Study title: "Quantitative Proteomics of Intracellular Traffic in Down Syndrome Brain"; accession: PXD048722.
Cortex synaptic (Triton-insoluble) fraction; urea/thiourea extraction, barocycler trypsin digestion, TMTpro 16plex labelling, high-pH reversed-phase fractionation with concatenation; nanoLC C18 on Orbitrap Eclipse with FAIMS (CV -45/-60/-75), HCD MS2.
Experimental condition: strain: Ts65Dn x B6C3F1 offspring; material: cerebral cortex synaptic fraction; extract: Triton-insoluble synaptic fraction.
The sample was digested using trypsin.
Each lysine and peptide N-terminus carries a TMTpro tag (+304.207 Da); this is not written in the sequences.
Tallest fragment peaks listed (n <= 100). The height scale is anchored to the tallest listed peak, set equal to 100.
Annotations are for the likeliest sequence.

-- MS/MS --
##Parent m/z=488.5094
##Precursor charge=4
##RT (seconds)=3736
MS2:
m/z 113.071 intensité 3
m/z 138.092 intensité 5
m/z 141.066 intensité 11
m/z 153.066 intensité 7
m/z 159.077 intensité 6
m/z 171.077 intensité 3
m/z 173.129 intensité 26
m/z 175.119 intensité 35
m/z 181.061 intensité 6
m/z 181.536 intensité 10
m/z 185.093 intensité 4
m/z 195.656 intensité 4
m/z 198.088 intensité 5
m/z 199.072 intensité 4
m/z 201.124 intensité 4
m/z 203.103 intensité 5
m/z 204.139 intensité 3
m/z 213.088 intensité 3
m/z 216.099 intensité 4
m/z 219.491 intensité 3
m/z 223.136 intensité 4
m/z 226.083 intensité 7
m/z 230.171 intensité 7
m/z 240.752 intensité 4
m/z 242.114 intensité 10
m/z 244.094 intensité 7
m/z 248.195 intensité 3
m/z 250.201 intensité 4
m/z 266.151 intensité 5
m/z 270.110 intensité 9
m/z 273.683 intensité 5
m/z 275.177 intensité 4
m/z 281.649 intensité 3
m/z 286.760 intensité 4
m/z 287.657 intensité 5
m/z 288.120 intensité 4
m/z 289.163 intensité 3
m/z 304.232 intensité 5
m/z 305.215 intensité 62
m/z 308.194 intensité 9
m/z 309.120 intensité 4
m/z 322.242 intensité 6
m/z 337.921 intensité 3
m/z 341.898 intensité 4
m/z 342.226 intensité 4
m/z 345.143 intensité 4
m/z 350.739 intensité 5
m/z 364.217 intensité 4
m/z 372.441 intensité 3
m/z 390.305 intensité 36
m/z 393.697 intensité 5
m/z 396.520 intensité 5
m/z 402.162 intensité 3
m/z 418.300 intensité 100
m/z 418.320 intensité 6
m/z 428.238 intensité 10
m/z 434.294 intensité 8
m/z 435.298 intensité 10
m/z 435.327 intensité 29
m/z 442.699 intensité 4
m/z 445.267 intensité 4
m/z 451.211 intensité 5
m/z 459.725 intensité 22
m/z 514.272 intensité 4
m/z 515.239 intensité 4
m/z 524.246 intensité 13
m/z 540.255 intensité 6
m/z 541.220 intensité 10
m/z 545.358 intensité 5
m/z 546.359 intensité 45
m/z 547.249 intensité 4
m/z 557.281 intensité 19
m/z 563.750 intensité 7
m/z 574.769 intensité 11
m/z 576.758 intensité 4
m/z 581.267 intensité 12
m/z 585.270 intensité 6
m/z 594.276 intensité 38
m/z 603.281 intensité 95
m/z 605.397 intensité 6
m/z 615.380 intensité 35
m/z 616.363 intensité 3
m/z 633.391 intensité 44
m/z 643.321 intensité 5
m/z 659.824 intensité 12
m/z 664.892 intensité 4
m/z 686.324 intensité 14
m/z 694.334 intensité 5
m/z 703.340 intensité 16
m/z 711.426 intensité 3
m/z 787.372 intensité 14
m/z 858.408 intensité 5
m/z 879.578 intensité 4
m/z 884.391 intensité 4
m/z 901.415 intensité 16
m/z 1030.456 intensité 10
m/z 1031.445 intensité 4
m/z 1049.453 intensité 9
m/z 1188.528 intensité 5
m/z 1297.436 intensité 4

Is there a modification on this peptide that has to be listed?
No, nothing to report.

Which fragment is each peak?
{"y1 +R": 175.119, "y3 +NR": 445.267, "y3^2": 223.136, "y4^2 +E": 287.657, "y7^2 +NTE": 459.725, "y8^2 +E": 524.246, "y9^2 +T": 574.769, "y10^2 +G": 603.281, "y11^2 +I": 659.824, "b1 +L": 418.300, "b2 +Q": 546.359, "b3 +S": 633.391, "y3-NH3": 428.238, "y4-NH3": 557.281, "y5-NH3": 686.324, "y6-NH3": 787.372, "y6-H2O^2": 393.697, "y7-NH3": 901.415, "y7-NH3^2": 451.211, "y8-NH3": 1030.456, "y8-H2O^2": 515.239, "y10-NH3": 1188.528, "y10-H2O^2": 594.276, "y12-H2O^2": 694.334, "b3-H2O": 615.380, "b3-NH3": 616.363, "a1": 390.305, "a3": 605.397, "int. GT-H2O": 141.066, "int. GT": 159.077, "int. SI-CO": 173.129, "int. QS-H2O": 198.088, "int. SI": 201.124, "int. QS": 216.099, "int. EN-H2O": 226.083, "int. EN": 244.094, "int. GTE-H2O": 270.110, "int. GTE": 288.120, "int. TEN": 345.143, "int. GTEN": 402.162, "cleaved tag": 305.215}

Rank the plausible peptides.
{"LQSIGTENTEENRR": "confident, 99%"}

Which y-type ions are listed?
y1, y3, y4, y7, y8, y9, y10 and y11.

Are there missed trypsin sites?
Number missed: 1, directly after R13.

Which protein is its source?
Fructose-bisphosphate aldolase A (Aldoa, P05064), residues 44 to 57; the same sequence is also encoded elsewhere (other genes: 2).

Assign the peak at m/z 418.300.
Ion b1 is the peak at m/z 418.300: the first residue (L), charge 1+.